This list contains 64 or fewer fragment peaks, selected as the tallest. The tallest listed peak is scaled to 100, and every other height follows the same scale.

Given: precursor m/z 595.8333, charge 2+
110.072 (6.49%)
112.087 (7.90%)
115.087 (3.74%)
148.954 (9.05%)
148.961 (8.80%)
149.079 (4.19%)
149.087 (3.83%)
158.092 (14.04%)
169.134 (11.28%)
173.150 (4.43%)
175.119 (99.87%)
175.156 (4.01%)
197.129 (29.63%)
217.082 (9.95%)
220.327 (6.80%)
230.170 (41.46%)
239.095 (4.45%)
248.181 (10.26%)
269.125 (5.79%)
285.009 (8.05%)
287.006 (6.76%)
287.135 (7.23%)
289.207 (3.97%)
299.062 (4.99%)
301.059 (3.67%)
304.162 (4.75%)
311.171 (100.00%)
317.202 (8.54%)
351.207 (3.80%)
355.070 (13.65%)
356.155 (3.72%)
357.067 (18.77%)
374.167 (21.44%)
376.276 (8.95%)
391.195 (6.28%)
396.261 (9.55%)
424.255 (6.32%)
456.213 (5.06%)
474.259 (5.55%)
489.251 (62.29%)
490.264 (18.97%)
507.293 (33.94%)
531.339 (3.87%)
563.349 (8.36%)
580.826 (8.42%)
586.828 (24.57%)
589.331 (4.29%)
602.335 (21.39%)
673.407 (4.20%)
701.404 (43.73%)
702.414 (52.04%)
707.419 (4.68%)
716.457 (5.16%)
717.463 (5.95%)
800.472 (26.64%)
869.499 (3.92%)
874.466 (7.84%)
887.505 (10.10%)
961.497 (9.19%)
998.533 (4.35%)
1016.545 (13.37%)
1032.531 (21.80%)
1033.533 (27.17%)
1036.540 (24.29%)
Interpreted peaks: y1 +R 175.119; y2 +E 304.162; y3 +S 391.195; y4 +V 490.264; y5 +V 589.331; y6 +L 702.414; y8 +GD 874.466; b1 +(tmt)-S 317.202; b3 +GD 489.251; b4 +L 602.335; b5 +V 701.404; b6 +V 800.472; b7 +S 887.505; b8 +E 1016.545; y1-NH3 158.092; y2-NH3 287.135; y3-NH3 374.167; b7-H2O 869.499; b8-H2O 998.533; a1 289.207; a5 673.407; prec-H2O++ 586.828; internal-SE 217.082; immonium R-NH3 112.087; cleaved tag 230.170
Interpretation: (tmt)-SGDLVVSER
Confidence in the match: 0.99
Runners-up: nothing close
Precursor error: +1.3 ppm; Backbone bonds with an ion: 7 of 8; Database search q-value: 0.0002; Neutral mass: 1189.652 Da

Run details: The sample was sourced from Oceanidesulfovibrio marinus. Experimental condition: run type: fraction series; strain: CS1; material: cells. Proteins were subjected to digestion with trypsin. Spectra from Q Exactive Plus, fragmentation method HCD.